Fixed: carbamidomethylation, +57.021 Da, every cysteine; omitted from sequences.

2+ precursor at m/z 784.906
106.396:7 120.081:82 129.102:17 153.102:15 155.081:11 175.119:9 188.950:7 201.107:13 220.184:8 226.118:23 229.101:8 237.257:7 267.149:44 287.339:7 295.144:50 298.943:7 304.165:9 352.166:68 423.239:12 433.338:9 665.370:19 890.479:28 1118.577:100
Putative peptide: FFGVPMPGAPAPGAPR, 90%
Modifications: none | Calculated mass: 1567.7970 Da | Matched intensity: 83% | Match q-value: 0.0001 | Protein's organism: Cupriavidus necator | Neutral mass: 1567.797 Da | Stretches of unproven order: P5-M6, P7-A9, P10-P15
Annotation:
106.396 7 unassigned
120.081 82 imm. F
129.102 17 unassigned
153.102 15 unassigned
155.081 11 internal PG
175.119 9 y1+
188.950 7 unassigned
201.107 13 internal PM-CO
220.184 8 unassigned
226.118 23 internal PGA
229.101 8 internal PM
237.257 7 unassigned
267.149 44 a2+
287.339 7 unassigned
295.144 50 b2+
298.943 7 unassigned
304.165 9 internal FGV
352.166 68 b3+
423.239 12 unassigned
433.338 9 unassigned
665.370 19 y7+
890.479 28 y10+
1118.577 100 y12+

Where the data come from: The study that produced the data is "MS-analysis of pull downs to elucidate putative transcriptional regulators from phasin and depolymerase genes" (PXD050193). This sample is of Cupriavidus necator H16 origin. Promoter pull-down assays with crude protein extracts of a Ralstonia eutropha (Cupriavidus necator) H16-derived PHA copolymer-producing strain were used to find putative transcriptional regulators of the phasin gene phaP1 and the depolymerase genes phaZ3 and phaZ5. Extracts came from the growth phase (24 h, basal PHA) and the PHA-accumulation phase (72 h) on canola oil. Experimental condition: strain: Re2058/pCB113 (derived from H16); material: promoter pull-down eluate from crude protein extract; medium: mineral salts medium with canola oil and urea; treatment: promoter DNA pull-down. The digestion used trypsin. The instrument in this experiment was Q Exactive HF. Peaks come from MaxQuant's processed lists, in which most multiply charged fragments are given as 1+.